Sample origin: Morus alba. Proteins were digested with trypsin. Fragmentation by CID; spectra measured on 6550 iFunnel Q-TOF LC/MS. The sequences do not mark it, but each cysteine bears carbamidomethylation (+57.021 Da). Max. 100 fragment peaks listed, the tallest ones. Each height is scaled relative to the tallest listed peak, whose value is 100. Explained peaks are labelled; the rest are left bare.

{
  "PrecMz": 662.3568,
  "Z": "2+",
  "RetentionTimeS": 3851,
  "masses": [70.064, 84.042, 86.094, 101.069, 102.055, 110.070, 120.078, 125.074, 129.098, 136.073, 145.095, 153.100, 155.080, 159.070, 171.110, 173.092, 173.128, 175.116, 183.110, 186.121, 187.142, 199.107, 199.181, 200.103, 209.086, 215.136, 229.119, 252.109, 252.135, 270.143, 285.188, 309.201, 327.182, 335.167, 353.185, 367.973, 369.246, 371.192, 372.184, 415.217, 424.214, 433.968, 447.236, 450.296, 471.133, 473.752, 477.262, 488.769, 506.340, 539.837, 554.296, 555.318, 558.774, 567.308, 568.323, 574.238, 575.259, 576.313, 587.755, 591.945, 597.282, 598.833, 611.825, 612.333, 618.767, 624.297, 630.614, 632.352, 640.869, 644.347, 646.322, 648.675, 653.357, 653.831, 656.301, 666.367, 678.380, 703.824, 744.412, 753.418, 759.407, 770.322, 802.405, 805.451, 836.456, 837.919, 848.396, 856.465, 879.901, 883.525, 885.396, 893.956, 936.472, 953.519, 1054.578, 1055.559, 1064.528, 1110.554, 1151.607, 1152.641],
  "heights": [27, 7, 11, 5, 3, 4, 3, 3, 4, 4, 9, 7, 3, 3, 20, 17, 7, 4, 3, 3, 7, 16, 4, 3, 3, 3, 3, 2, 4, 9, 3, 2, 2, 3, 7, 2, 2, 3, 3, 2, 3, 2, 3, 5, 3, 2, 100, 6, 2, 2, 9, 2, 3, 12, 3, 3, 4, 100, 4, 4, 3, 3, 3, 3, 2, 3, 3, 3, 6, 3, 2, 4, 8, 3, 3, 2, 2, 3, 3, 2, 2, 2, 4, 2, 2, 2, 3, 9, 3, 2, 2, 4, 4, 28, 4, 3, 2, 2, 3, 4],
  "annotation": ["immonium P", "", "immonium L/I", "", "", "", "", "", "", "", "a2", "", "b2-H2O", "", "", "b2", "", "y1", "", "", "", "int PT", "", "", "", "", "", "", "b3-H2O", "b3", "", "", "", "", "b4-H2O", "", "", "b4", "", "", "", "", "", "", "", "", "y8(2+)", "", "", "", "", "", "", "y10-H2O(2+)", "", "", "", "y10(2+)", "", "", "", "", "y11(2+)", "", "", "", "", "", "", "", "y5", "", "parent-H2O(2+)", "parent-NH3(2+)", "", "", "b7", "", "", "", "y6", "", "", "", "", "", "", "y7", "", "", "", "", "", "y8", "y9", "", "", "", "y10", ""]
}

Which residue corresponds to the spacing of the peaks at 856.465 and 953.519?
The separation is 97.054, consistent with proline (P) at residue mass 97.053.

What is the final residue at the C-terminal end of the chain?
Arginine (R).

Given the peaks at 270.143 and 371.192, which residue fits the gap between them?
A difference of 101.049 is observed; it matches threonine (T), residue mass 101.048.

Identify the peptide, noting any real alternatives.
TAPTPPIGLWDR
Confidence: almost certain
Competing matches: -

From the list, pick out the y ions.
y1, y5, y6, y7, y8, y9, y10 and y11.

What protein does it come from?
SHSP domain-containing protein (L484_027612, W9RCI5, Morus notabilis), residues 72 to 83.

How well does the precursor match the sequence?
Error in ppm: +0.6 (calculated m/z 662.3564).

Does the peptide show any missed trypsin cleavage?
Count: 0.